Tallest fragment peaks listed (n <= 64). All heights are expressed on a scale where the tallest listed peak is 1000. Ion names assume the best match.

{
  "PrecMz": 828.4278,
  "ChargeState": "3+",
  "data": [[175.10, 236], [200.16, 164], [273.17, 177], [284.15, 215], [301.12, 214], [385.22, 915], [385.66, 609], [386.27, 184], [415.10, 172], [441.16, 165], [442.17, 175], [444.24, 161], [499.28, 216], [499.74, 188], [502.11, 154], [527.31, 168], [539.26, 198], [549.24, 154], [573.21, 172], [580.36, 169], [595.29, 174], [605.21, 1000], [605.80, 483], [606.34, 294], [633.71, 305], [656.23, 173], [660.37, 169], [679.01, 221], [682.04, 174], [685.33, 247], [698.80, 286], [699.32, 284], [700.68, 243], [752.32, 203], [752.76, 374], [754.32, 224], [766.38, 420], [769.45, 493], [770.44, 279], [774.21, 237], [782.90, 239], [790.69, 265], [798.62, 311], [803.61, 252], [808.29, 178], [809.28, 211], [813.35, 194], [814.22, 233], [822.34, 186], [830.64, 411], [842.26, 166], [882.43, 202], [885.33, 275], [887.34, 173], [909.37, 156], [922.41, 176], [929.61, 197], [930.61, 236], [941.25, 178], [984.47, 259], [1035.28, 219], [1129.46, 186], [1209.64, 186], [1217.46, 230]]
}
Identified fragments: 175.10 y1 | 444.24 y3 | 573.21 y4 | 1209.64 y10 | 605.21 y10++ | 922.41 y15++ | 698.80 y17+++ | 1129.46 y18++ | 527.31 b4 | 580.36 b9++ | 385.22 b6++ or y6++ | 752.32 b6-NH3 or y6-NH3 | 769.45 y6 or b6
ID: ILYHNQNIYDPDIDPVEIRR
Conf.: almost certain
Also possible: none in contention
Modified residues: none
Molecular formula: C111H171N31O34
Calculated mass: 2482.2605 Da
Mass error: +0.4 ppm
Share of listed intensity explained: 27%
Bonds covered: 9 of 19
Protein match: Phosphate import ATP-binding protein PstB (pstB, Q10YP7)
Location: 78-97
Taxon: Trichodesmium erythraeum
Order not fixed by the main ion series: Q6-Y9, P11-V16, I18-R19

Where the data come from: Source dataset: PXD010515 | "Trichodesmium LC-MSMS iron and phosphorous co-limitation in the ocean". Organism: Trichodesmium erythraeum IMS101. Trichodesmium erythraeum IMS101 was grown under replete, iron-limited, phosphorus-limited and Fe/P co-limited conditions. Cell lines had been selected under 380 or 750 ppm CO2 for about 7 years. The study compares label-free proteomes across nutrient and CO2 treatments with three biological replicates each. Sample conditions: strain: IMS101. Enzyme: trypsin. Spectra were acquired on Orbitrap Fusion. Expect fragment mass errors of up to 0.5 m/z.